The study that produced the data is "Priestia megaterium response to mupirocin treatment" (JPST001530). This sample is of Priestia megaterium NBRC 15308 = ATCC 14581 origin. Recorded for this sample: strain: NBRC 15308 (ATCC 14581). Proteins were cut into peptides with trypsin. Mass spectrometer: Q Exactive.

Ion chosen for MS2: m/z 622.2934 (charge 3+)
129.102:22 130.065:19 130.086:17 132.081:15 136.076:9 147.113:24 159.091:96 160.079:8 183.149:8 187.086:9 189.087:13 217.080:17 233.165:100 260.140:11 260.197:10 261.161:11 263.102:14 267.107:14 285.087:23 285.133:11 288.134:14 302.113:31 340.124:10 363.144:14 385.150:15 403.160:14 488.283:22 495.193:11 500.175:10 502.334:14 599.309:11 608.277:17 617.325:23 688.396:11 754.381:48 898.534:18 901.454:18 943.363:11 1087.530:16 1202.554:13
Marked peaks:
a2+ 233.165
Imm-W 159.091
y6+ 754.381
int(WD) 302.113
y1+ 147.113
y5+ 617.325
y1-H2O+ 129.102
y4+ 488.283
y7+ 901.454
y1-NH3+ 130.086
int(DT) 217.080
y8+ 1087.530
int(DTW-H2O) 385.150
int(DTW) 403.160
int(HE) 267.107
int(TW) 288.134
int(FD) 263.102
y9+ 1202.554
int(DT-CO) 189.087
b2+ 261.161
y5-H2O+ 599.309
int(TW-CO) 260.140
int(HENN) 495.193
int(FH) 285.133
y2+ 260.197
Assignment: LFDTWDWFHENNLK 0.99
Mods: none | Molecular formula: C89H117N21O24 | Precursor mass error: +0.2 ppm | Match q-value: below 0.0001 | Measured neutral mass: 1863.858 Da